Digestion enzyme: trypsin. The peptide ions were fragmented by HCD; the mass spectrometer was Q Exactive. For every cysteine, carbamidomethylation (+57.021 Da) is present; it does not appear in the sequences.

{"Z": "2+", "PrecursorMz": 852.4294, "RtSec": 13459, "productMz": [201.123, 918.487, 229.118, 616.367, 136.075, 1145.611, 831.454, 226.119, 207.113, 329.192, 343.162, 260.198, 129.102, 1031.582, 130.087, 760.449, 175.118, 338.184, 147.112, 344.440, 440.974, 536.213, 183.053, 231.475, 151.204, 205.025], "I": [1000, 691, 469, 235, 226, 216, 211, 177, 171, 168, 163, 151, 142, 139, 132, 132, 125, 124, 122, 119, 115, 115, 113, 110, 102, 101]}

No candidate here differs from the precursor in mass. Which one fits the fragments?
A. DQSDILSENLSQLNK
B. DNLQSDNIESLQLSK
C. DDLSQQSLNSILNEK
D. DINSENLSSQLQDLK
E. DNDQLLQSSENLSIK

It is D, DINSENLSSQLQDLK. b and y ions matched to peaks: 2 for A, 3 for B, 3 for C, 9 for D and 2 for E.

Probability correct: 0.99
Peaks accounted for: 147.112 y1 +K; 260.198 y2 +L; 616.367 y5 +LQD; 831.454 y7 +SQ; 918.487 y8 +S; 1031.582 y9 +L; 1145.611 y10 +N; 229.118 b2 +DI; 343.162 b3 +N; 129.102 y1-H2O; 130.087 y1-NH3; 201.123 a2